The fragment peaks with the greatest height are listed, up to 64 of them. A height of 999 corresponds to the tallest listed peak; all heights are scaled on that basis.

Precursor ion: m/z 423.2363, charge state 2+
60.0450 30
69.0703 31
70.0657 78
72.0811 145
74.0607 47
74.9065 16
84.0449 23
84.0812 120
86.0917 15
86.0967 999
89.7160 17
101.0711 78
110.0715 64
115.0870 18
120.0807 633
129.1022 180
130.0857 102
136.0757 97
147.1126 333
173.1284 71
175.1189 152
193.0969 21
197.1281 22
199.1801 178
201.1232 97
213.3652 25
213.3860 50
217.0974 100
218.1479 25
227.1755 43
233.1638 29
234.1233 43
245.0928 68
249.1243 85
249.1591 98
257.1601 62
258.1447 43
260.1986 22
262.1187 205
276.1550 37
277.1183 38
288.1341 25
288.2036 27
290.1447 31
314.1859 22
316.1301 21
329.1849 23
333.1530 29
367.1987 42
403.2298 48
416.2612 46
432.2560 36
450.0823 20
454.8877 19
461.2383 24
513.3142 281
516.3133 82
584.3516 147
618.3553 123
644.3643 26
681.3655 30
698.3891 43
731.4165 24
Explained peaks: y1 +R 175.1189, y2 +I 288.2036, y3 +Q 416.2612, y4 +P 513.3142, y4^2+ 257.1601, y5 +A 584.3516, y6 +N 698.3891, b2 +FN 262.1187, b3 +A 333.1530, y6-17 681.3655, b2-17 245.0928, b3-17 316.1301, a2 234.1233, P immonium 70.0657, Q-17 immonium 84.0449, L/I immonium 86.0967, Q immonium 101.0711, F immonium 120.0807
Candidate peptides:
#1 FNAPQIR (confidence 0.99)
Modifications: none
Chemical formula: C38H60N12O10
Theoretical neutral mass: 844.4555 Da
Precursor mass error: +3.0 ppm
Cleavages seen: 6 of 6
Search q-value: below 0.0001
Neutral mass: 844.458 Da
Order not fixed by the main ion series: none

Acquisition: The sample under study is from Maribacter sp. MAR_2009_72. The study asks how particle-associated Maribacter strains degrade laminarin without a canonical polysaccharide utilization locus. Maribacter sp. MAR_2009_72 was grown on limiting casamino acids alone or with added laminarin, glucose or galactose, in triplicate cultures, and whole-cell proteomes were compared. The sample: strain: MAR_2009_72 (DSM 29384); material: cells; medium: HaHa_100V with 0.3 g/L casamino acids; treatment: galactose; dose: 2 g/L; time: harvest at OD600 0.25. Proteins were cut into peptides with trypsin. The fragmentation method was HCD, and the measurements were made on Q Exactive HF.